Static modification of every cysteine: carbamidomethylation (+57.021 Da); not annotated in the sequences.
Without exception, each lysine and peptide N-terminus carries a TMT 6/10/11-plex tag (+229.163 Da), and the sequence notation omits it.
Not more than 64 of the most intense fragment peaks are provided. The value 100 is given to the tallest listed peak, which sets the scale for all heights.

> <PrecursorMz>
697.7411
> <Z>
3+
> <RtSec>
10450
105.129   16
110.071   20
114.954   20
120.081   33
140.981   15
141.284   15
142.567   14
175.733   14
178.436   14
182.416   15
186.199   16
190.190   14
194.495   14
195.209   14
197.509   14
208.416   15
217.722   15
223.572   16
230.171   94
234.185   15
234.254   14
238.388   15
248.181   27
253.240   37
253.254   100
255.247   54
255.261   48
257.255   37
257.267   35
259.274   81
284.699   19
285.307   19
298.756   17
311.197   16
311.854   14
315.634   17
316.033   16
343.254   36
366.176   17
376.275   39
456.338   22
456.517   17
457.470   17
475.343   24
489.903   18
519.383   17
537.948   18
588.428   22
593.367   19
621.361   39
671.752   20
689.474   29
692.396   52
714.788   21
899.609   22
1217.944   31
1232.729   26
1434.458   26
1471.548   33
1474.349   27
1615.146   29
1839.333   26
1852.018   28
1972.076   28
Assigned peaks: 376.28 = y1 +K, 475.34 = y2 +V, 588.43 = y3 +L, 689.47 = y4 +T, 899.61 = y6 +PL, 343.25 = b1 +I, 621.36 = b3 +MF, 692.40 = b4 +A, 593.37 = a3, 120.08 = immonium F, 230.17 = cleaved tag
Proposed sequence: IMFAPGCSVPLTLVK (firm)
Modifications: only the fixed ones
Elemental formula: C91[13C]8H165N19[15N]2O23S2
Precursor mass error: -1.1 ppm
Taxon: Mytilus galloprovincialis
Observed mass: 2090.201 Da

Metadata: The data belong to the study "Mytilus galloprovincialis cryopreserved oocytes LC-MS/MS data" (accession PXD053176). The sample is from Mytilus galloprovincialis. Sample conditions: material: oocytes; multiplexed conditions: seawater control, DMSO 1.5 M, ethylene glycol 1.5 M, each cryoprotectant with flash freezing or monitored slow freezing; fraction: 8. The peptides result from digestion with trypsin. Instrument of acquisition: LTQ Orbitrap Elite.